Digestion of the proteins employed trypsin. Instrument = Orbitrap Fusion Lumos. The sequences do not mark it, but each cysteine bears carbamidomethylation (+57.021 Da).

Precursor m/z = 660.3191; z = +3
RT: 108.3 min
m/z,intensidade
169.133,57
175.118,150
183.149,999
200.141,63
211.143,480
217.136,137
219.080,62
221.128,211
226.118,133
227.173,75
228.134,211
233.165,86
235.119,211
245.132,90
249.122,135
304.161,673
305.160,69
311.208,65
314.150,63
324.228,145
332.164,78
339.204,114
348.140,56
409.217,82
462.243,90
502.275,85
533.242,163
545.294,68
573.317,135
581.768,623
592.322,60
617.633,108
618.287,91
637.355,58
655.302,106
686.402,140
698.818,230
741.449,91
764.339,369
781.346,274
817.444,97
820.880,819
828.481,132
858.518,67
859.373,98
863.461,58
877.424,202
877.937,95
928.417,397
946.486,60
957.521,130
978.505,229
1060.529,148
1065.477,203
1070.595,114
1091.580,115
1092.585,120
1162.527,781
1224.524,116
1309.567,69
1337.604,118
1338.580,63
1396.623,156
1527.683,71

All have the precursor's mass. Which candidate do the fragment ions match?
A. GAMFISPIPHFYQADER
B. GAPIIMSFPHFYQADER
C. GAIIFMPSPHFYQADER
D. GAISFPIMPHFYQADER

It is B, GAPIIMSFPHFYQADER. b and y ions matched: 10 for A, 18 for B, 10 for C and 10 for D.

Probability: 0.99
Ion assignments:
y1: 175.118
int PI-CO: 183.149
int PI: 211.143
int IM-CO: 217.136
int MS: 219.080
b3: 226.118
int PH: 235.119
int IM: 245.132
y2: 304.161
a4: 311.208
int PII: 324.228
int IMS: 332.164
b4: 339.204
y8++: 533.242
y9++: 581.768
y15+++: 617.633
y5: 618.287
y10++: 655.302
y11++: 698.818
y12++: 764.339
y6: 781.346
y13++: 820.880
y14++: 877.424
y7: 928.417
y8: 1065.477
y9: 1162.527
y11: 1396.623
y12: 1527.683